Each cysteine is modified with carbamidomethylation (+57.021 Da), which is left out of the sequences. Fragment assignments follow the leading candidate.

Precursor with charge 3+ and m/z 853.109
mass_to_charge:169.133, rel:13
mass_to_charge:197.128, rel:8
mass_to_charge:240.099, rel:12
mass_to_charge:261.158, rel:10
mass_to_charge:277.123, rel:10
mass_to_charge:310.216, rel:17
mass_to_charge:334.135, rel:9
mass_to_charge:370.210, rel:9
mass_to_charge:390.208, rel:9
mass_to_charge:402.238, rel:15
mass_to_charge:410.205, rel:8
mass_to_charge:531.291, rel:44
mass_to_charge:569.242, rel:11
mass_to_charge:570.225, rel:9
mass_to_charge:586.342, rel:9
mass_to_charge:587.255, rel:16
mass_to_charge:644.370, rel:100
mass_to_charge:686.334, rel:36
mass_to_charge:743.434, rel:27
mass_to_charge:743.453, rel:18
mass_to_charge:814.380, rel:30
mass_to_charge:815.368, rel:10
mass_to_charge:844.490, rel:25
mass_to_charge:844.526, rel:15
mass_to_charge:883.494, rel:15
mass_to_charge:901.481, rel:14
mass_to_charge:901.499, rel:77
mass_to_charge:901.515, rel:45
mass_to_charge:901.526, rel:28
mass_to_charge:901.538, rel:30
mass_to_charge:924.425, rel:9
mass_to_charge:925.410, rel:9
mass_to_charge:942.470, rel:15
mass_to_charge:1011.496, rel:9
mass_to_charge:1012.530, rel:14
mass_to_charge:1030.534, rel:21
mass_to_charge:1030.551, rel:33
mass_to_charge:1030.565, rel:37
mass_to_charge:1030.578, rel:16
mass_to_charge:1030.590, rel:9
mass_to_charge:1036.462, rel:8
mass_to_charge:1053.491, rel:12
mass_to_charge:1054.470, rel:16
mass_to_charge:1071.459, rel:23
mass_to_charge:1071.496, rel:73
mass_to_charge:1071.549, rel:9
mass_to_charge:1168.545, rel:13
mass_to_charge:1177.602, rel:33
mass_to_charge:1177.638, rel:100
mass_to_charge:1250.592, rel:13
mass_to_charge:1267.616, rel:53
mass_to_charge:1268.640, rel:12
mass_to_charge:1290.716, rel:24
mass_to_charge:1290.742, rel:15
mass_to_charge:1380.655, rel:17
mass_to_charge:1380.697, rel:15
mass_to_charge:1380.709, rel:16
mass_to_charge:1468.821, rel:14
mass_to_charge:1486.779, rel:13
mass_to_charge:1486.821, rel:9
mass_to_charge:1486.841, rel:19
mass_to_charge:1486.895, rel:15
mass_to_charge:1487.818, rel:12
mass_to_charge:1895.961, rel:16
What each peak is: 169.133 -> int(PV-CO), 197.128 -> int(PV), 240.099 -> b2-NH3, 370.210 -> b3, 402.238 -> y3, 410.205 -> b4-NH3, 531.291 -> y4, 569.242 -> b5-H2O, 570.225 -> b5-NH3, 587.255 -> b5, 644.370 -> y5, 686.334 -> b6, 743.434 -> y6, 814.380 -> b7, 844.490 -> y7, 883.494 -> y8-H2O, 901.515 -> y8, 924.425 -> b8-H2O, 925.410 -> b8-NH3, 1012.530 -> y9-H2O, 1030.551 -> y9, 1053.491 -> b9-H2O, 1054.470 -> b9-NH3, 1071.496 -> b9, 1168.545 -> b10, 1177.638 -> y10, 1250.592 -> b11-NH3, 1267.616 -> b11, 1290.716 -> y11, 1380.697 -> b12, 1468.821 -> y13-H2O, 1486.821 -> y13, 1487.818 -> y13 isotope, 1895.961 -> b17-H2O
Top candidate: QQLGCVQQEPVLFEGTVLENIR (99%)
Theoretical neutral mass: 2556.3006 Da; Bonds covered: 15 of 21; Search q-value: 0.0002; Protein match: ATP-binding cassette sub-family B member (D915_001064, A0A4E0RJ38); Residues: 185-206; Protein's organism: Fasciola hepatica

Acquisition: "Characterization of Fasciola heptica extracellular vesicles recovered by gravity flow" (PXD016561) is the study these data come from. Biological source: Fasciola hepatica. Conditions of this sample: material: extracellular vesicles from excretory-secretory products; time: adult stage, 5 h culture; extract: gravity flow dialysis isolation. Proteins were proteolysed with trypsin.